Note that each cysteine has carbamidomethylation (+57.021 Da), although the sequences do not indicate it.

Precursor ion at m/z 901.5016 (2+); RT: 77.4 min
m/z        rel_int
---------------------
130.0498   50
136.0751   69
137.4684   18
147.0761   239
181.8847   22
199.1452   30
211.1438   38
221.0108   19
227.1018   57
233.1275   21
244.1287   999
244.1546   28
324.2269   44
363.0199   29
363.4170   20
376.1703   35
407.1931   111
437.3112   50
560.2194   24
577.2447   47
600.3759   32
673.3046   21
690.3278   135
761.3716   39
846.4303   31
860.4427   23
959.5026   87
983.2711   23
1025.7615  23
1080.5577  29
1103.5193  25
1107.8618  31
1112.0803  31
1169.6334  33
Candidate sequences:
- VVAPFMSNIPLLLYPQ [0.90]
Modifications: none
Molecular formula: C87H136N18O21S
Intensity explained: 83%
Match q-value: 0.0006
Taxon: Mus musculus
Neutral mass: 1800.989 Da
Peak identities:
130.0498	y1-17
136.0751	Imm-Y
147.0761	y1
199.1452	b2
211.1438	int(IP)
227.1018	y2-17
244.1287	y2
324.2269	int(IPL)
376.1703	int(PFM)
407.1931	y3
437.3112	int(IPLL)
577.2447	int(PFMSN)
600.3759	int(PLLLY)
690.3278	int(PFMSNI)
846.4303	b8
959.5026	b9
1169.6334	b11

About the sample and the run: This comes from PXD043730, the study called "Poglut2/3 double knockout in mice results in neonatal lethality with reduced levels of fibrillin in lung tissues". Taxon: Mus musculus. Proteolytic enzyme: trypsin. The fragmentation method was HCD, and the measurements were made on Q Exactive.